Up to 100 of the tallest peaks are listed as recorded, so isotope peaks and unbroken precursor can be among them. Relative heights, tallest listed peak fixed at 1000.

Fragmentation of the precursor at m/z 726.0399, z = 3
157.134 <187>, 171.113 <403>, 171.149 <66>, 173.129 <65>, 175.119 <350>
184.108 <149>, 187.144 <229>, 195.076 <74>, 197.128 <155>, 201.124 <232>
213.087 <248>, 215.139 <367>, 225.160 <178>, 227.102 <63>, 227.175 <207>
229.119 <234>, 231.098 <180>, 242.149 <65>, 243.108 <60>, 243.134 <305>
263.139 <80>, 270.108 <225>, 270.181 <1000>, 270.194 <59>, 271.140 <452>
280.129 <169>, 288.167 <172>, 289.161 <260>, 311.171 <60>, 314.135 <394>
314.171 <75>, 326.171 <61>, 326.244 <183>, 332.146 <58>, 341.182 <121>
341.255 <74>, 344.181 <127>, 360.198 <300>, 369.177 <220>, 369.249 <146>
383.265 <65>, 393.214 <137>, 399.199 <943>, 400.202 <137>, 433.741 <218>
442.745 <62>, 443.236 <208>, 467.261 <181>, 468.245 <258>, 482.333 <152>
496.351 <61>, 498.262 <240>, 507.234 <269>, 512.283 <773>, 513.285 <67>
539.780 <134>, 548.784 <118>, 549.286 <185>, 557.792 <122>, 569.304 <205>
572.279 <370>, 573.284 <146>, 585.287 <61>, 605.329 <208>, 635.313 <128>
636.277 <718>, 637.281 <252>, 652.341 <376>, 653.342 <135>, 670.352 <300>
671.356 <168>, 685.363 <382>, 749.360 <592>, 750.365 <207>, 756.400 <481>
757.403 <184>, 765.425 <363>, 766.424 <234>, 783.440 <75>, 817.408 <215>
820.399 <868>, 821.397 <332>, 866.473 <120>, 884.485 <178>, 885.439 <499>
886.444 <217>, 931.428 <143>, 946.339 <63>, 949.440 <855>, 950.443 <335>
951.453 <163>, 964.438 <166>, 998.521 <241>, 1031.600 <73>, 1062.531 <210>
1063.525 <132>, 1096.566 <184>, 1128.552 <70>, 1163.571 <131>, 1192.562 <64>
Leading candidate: (cam)-VNQIGTLTETLEAIEM(ox)ANR
P(correct): 55%
Peak annotations: 171.113 IG internal; 175.119 y1; 187.144 TL-CO internal; 197.128 TL-H2O internal; 213.087 TE-H2O internal; 215.139 TL internal; 231.098 TE internal; 242.149 QI internal; 243.108 NQ internal; 243.134 LE internal; 271.140 b2; 289.161 y2; 314.135 TET-H2O internal; 314.171 LEA internal; 326.171 LTE-H2O internal; 332.146 TET internal; 344.181 LTE internal; 360.198 y3; 399.199 b3; 400.202 b3 isotope; 443.236 y4-CH4SO; 507.234 y4; 512.283 b4; 513.285 b4 isotope; 569.304 b5; 572.279 y5-CH4SO; 573.284 y5-CH4SO isotope; 636.277 y5; 637.281 y5 isotope; 652.341 b6-H2O; 653.342 b6-H2O isotope; 670.352 b6; 671.356 b6 isotope; 685.363 y6-CH4SO; 749.360 y6; 750.365 y6 isotope; 756.400 y7-CH4SO; 757.403 y7-CH4SO isotope; 765.425 b7-H2O; 766.424 b7-H2O isotope; 783.440 b7; 820.399 y7; 821.397 y7 isotope; 866.473 b8-H2O; 884.485 b8; 885.439 y8-CH4SO; 886.444 y8-CH4SO isotope; 931.428 y8-H2O; 949.440 y8; 950.443 y8 isotope; 951.453 y8 2nd isotope; 998.521 y9-CH4SO; 1062.531 y9; 1063.525 y9 isotope; 1096.566 b10-H2O; 1163.571 y10

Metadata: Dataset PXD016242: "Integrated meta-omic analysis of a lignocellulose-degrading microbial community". The proteins had been digested by trypsin. The instrument in this experiment was Q Exactive; ions were fragmented by HCD.